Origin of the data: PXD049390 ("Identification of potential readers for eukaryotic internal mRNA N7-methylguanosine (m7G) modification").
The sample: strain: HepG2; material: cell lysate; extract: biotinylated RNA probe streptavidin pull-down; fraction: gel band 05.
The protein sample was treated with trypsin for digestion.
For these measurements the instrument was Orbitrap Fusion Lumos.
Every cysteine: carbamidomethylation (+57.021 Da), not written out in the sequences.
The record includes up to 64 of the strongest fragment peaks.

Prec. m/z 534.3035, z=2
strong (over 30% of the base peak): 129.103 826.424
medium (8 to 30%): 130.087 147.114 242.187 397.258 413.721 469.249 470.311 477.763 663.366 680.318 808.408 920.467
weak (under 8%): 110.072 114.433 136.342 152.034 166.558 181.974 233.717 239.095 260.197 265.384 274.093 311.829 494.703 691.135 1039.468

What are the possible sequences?
LKYEHHLK
Posterior probability: 99%
Next best: nothing close

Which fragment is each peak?
y1-H2O = 129.103, y6 = 826.424, y7 2+ = 477.763, y5 = 663.366, y1 = 147.114, b6 = 808.408, y3 = 397.258, b2 = 242.187, y7-NH3 2+ = 469.249, y6 2+ = 413.721, y1-NH3 = 130.087, y2 = 260.197, immonium H = 110.072

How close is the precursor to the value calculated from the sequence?
Taking 534.3035 as the calculated m/z, the error equals +0.1 ppm.

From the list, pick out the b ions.
b2 and b6.

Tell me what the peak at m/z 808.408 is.
m/z: 808.408 | Ion: b6 | Description: the first 6 residues (LKYEHH), charge 1+